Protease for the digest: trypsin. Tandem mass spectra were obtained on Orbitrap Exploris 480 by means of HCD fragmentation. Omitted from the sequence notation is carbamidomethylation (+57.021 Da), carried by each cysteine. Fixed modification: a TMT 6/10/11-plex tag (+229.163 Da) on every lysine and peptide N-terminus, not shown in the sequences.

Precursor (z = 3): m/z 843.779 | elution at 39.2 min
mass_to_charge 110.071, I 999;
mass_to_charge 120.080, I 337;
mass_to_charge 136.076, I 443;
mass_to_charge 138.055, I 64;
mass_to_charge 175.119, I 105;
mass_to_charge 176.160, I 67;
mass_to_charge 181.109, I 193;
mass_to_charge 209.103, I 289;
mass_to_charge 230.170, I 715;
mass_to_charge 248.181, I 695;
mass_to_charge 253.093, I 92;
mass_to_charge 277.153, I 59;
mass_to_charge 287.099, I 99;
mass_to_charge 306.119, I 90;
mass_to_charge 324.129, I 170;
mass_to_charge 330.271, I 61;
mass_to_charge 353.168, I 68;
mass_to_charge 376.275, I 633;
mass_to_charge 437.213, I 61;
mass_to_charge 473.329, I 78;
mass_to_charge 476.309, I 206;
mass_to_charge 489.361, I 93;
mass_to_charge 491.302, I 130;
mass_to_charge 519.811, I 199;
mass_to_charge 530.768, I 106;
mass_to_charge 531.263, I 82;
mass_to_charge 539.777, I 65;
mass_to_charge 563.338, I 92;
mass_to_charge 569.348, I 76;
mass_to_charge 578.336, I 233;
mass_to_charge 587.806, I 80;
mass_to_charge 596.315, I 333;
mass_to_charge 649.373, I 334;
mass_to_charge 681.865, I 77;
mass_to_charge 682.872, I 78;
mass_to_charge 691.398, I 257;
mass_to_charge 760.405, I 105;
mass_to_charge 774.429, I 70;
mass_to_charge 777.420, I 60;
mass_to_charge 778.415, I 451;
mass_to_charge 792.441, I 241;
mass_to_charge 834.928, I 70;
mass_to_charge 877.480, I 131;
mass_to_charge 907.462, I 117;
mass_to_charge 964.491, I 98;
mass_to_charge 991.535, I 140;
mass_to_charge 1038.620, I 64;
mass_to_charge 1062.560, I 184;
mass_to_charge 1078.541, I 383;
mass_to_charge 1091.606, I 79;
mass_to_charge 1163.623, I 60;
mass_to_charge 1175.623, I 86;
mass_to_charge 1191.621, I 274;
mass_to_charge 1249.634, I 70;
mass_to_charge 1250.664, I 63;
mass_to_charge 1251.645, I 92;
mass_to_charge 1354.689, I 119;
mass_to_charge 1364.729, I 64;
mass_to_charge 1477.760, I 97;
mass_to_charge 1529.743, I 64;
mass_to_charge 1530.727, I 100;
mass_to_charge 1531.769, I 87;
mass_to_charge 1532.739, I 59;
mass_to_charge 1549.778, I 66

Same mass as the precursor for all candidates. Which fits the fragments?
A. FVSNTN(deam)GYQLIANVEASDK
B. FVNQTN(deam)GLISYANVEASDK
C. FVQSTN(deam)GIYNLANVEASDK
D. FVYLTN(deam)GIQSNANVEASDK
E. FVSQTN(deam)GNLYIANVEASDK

E.

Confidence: very high, 98%
Peaks accounted for: 376.275 y1 | 491.302 y2 | 578.336 y3 | 649.373 y4 | 778.415 y5 | 877.480 y6 | 991.535 y7 | 1062.560 y8 | 476.309 b2 | 563.338 b3 | 691.398 b4 | 792.441 b5 | 907.462 b6 | 964.491 b7 | 1078.541 b8 | 1191.621 b9 | 1354.689 b10 | 760.405 y5-H2O | 774.429 b5-H2O | 1163.623 a9 | 277.153 internal LY | 287.099 internal N(deam)GN | 120.080 immonium F | 136.076 immonium Y | 230.170 intact tag